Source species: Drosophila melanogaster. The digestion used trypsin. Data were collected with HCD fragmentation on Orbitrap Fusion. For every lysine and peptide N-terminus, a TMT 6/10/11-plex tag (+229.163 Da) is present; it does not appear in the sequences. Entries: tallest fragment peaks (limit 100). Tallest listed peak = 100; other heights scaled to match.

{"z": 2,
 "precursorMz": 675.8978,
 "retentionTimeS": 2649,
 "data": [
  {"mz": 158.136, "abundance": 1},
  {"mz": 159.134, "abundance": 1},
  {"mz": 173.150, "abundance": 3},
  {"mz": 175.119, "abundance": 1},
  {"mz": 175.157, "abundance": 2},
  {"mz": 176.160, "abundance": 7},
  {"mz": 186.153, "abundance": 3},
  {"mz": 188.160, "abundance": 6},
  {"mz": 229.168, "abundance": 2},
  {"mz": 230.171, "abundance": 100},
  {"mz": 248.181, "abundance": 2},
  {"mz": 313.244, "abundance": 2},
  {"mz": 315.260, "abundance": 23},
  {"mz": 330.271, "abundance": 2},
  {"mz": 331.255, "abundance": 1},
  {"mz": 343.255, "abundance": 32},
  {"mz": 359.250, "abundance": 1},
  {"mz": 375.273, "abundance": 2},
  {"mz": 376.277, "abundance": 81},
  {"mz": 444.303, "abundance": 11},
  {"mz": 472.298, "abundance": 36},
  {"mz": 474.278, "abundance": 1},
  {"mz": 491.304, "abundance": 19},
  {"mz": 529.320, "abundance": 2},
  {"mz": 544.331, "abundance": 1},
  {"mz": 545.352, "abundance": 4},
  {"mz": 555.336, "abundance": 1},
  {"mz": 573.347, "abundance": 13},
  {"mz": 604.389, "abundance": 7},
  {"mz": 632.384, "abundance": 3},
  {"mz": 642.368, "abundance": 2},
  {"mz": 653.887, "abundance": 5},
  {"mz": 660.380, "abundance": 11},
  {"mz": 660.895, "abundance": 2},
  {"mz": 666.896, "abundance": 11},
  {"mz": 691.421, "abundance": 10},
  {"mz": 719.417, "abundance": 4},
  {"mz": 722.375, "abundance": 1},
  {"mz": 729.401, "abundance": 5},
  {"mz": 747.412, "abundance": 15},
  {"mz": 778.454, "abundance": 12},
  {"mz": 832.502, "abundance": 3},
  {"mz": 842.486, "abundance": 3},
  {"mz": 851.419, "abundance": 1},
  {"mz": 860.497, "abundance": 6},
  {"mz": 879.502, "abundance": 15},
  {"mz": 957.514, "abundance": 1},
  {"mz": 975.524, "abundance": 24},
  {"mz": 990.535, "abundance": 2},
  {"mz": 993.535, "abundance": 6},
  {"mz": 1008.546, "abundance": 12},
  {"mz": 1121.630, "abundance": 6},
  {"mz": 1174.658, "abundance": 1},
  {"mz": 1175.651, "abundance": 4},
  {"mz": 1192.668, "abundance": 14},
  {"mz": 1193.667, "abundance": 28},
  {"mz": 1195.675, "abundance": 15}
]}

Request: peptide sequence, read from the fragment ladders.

Precursor neutral mass is 1349.781 Da (m/z 675.8978, charge state 2+).

Starting from water plus a proton (19.018), the y series reads from the C-terminus:
y1 376.277: +357.259 = K(+229.16)
y2 491.304: +115.027 = D
y3 604.389: +113.085 = L/I
y4 691.421: +87.032 = S
y5 778.454: +87.033 = S
y6 879.502: +101.048 = T
y7 1008.546: +129.044 = E
Gap from the last y ion to MH+: 342.24 = L/I with the terminal +229.16

From a start of one proton (1.007), the b ions read from the N-terminal end:
b1 343.255: +342.248 = L/I with the terminal +229.16
b2 472.298: +129.043 = E
b3 573.347: +101.049 = T
b4 660.380: +87.033 = S
b5 747.412: +87.032 = S
b6 860.497: +113.085 = L/I
b7 975.524: +115.027 = D
Going from the last b ion to the whole peptide (MH+ minus water): 357.25 = K(+229.16)

LETSSIDK is the matched peptide, and its calculated mass is 1349.781 Da. The masses do not tell L from I, so that choice is not read from the ladders.

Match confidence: 0.99
Peaks accounted for: 230.171 [tag ion], 376.277 [y1], 472.298 [b2], 343.255 [b1], 975.524 [b7], 315.260 [a1], 491.304 [y2], 747.412 [b5], 879.502 [y6], 573.347 [b3], 778.454 [y5], 1008.546 [y7], 444.303 [a2], 660.380 [b4], 666.896 [precursor-H2O^2], 691.421 [y4], 604.389 [y3], 860.497 [b6], 729.401 [b5-H2O], 545.352 [a3], 719.417 [a5], 842.486 [b6-H2O], 632.384 [a4], 832.502 [a6], 990.535 [y7-H2O], 642.368 [b4-H2O], 359.250 [y1-NH3], 474.278 [y2-NH3], 555.336 [b3-H2O], 957.514 [b7-H2O]